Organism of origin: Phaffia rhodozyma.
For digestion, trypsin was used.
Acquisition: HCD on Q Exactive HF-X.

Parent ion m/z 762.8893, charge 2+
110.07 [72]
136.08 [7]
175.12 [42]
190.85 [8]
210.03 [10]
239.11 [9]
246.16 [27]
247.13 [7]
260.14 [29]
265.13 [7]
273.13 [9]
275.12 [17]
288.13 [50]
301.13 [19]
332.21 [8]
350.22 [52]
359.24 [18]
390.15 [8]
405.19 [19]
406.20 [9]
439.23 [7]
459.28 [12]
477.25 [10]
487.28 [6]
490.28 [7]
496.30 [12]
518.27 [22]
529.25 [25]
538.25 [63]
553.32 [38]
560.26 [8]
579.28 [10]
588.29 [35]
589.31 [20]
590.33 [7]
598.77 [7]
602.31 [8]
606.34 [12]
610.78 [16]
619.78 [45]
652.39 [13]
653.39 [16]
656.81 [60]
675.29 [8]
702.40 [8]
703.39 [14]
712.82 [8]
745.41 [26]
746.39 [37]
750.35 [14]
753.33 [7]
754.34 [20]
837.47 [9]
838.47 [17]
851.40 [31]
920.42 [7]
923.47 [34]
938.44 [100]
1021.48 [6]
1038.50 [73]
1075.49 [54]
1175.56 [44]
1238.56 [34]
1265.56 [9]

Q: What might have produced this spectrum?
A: {"IVHHN[Deamidated]GQWIYTR": "secure, 99%"}

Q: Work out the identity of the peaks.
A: 110.07: imm H | 136.08: imm Y | 175.12: y1 | 332.21: b3-H2O | 350.22: b3 | 390.15: internal-HHN[Deamidated] | 439.23: y3 | 459.28: a4 | 487.28: b4 | 579.28: y9-H2O 2+ | 588.29: y9 2+ | 656.81: y10 2+ | 923.47: y7 | 1021.48: y8-NH3 | 1038.50: y8 | 1175.56: y9

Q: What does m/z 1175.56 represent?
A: You are looking at y9 at m/z 1175.56, which corresponds to the last 9 residues (HNGQWIYTR), charge 1+.